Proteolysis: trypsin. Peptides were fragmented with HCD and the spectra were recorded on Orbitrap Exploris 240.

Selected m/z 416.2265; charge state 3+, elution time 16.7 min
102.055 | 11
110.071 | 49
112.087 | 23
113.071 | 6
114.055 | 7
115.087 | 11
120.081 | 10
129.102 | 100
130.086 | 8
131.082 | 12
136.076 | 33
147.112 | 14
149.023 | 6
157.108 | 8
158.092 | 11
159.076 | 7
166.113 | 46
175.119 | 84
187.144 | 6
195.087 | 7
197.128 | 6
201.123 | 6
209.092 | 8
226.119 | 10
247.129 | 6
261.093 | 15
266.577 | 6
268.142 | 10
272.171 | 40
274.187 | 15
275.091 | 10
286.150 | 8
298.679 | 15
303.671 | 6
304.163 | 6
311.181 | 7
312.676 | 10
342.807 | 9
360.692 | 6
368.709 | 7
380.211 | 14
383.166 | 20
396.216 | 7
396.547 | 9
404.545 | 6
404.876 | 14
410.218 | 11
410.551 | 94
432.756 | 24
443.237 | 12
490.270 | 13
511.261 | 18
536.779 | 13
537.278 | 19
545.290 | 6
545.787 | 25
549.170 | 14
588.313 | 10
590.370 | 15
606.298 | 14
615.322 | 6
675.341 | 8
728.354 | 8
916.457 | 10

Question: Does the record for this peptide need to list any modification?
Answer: Yes. Modification entry: cyclisation to pyroglutamate on the N-terminus.

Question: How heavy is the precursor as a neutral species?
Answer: 1245.658 Da, calculated as (m/z − 1.00728) × 3.

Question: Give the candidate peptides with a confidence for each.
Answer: [Gln->pyro-Glu]-QRDKLYERR
Chance of being right: 0.99

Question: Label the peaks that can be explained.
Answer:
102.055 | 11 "immonium E"
110.071 | 49 "?"
112.087 | 23 "immonium R-NH3"
113.071 | 6 "?"
114.055 | 7 "?"
115.087 | 11 "?"
120.081 | 10 "?"
129.102 | 100 "?"
130.086 | 8 "?"
131.082 | 12 "?"
136.076 | 33 "immonium Y"
147.112 | 14 "?"
149.023 | 6 "?"
157.108 | 8 "y1-H2O"
158.092 | 11 "y1-NH3"
159.076 | 7 "?"
166.113 | 46 "y2²⁺"
175.119 | 84 "y1"
187.144 | 6 "?"
195.087 | 7 "?"
197.128 | 6 "?"
201.123 | 6 "?"
209.092 | 8 "?"
226.119 | 10 "?"
247.129 | 6 "b4-H2O²⁺"
261.093 | 15 "?"
266.577 | 6 "?"
268.142 | 10 "b2"
272.171 | 40 "?"
274.187 | 15 "?"
275.091 | 10 "?"
286.150 | 8 "ER internal"
298.679 | 15 "?"
303.671 | 6 "b5-H2O²⁺"
304.163 | 6 "b5-NH3²⁺"
311.181 | 7 "?"
312.676 | 10 "b5²⁺"
342.807 | 9 "?"
360.692 | 6 "?"
368.709 | 7 "y5²⁺"
380.211 | 14 "?"
383.166 | 20 "b3"
396.216 | 7 "?"
396.547 | 9 "?"
404.545 | 6 "?"
404.876 | 14 "?"
410.218 | 11 "prec-H2O³⁺"
410.551 | 94 "prec-NH3³⁺"
432.756 | 24 "y6²⁺"
443.237 | 12 "y3-NH3"
490.270 | 13 "y7²⁺"
511.261 | 18 "b4"
536.779 | 13 "b8²⁺"
537.278 | 19 "?"
545.290 | 6 "?"
545.787 | 25 "?"
549.170 | 14 "?"
588.313 | 10 "?"
590.370 | 15 "?"
606.298 | 14 "y4-NH3"
615.322 | 6 "?"
675.341 | 8 "?"
728.354 | 8 "?"
916.457 | 10 "b7"

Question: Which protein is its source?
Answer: Transcriptional regulator protein Pur-beta (PURB, Q96QR8), residues 286 to 294.